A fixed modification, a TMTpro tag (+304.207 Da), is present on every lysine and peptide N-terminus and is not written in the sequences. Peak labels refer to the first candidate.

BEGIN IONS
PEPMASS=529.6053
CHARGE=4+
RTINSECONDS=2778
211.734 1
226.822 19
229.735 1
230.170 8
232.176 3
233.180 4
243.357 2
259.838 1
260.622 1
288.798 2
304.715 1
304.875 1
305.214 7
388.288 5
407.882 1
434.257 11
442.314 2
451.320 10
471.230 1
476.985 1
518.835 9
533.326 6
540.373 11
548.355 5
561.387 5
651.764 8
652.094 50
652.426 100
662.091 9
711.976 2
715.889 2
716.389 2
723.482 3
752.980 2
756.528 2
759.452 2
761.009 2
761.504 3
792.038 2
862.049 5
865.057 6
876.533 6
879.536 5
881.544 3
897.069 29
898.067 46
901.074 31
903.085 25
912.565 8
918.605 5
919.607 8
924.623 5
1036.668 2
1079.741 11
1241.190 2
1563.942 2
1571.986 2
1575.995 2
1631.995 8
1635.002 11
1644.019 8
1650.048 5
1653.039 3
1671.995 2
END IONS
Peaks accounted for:
| m/z | ion |
|---|---|
| 451.320 | y1 +K |
| 442.314 | y2²⁺ +K |
| 1079.741 | y4 +PV |
| 540.373 | y4²⁺ |
| 756.528 | y5²⁺ +K |
| 792.038 | y6²⁺ +A |
| 561.387 | y7³⁺ +V |
| 434.257 | b1 +E |
| 533.326 | b2 +V |
| 1036.668 | b4 +AK |
| 518.835 | b4²⁺ |
| 305.214 | intact tag |
Best hit: EVAKPVKK, highly likely, 90%
PTMs: only the fixed ones; Mass error: -0.6 ppm; Matched intensity: 14%; Backbone bonds with an ion: 6 of 7; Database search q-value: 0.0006; Source protein: Protein-tyrosine phosphatase 2 (Bd1204, Q6MNP0); Species: Bdellovibrio bacteriovorus; Neutral mass: 2114.392 Da; Order taken from the database: P5-V6

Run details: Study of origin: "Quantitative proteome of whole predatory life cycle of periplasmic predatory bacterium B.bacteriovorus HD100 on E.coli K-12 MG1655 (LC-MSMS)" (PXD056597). Biological source: Bdellovibrio bacteriovorus HD100. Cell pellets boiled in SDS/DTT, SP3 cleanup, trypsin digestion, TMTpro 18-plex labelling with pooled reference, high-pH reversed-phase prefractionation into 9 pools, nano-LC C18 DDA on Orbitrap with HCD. Experimental condition: strain: HD100 and K-12 MG1655; material: cell pellet; genotype: wild type; medium: Ca/HEPES buffer. The protein sample was treated with trypsin for digestion. Measurements were performed with Orbitrap Fusion Lumos as the instrument.